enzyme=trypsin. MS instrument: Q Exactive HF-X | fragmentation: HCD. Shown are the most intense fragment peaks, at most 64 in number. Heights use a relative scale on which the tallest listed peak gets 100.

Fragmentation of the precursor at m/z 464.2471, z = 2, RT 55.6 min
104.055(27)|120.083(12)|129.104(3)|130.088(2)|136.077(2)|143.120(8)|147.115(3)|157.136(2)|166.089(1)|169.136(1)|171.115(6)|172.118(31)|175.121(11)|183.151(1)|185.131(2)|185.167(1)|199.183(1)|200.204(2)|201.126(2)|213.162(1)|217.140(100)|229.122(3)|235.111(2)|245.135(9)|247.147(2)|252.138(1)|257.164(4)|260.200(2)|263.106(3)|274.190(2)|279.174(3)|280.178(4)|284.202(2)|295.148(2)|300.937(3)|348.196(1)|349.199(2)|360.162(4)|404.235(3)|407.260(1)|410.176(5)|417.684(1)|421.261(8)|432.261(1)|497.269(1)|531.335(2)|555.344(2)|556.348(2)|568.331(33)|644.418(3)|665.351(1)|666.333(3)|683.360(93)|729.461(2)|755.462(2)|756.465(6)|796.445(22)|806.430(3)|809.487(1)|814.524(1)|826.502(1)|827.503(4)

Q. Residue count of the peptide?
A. Number of residues: 7.

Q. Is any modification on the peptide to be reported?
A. None.

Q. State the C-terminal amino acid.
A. Arginine, written R.

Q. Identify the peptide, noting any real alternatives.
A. MIDFFVR
Match probability: 99%
Not ruled out: none close

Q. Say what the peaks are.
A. 104.055 -> M immonium, 120.083 -> F immonium, 175.121 -> y1, 201.126 -> ID-CO internal, 217.140 -> a2, 229.122 -> ID internal, 235.111 -> DF-CO internal, 245.135 -> b2, 247.147 -> FV internal, 257.164 -> y2-NH3, 263.106 -> DF internal, 274.190 -> y2, 295.148 -> FF internal, 360.162 -> b3, 404.235 -> y3-NH3, 410.176 -> DFF internal, 421.261 -> y3, 568.331 -> y4, 665.351 -> y5-H2O, 666.333 -> y5-NH3, 683.360 -> y5, 796.445 -> y6

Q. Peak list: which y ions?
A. y1, y2, y3, y4, y5 and y6.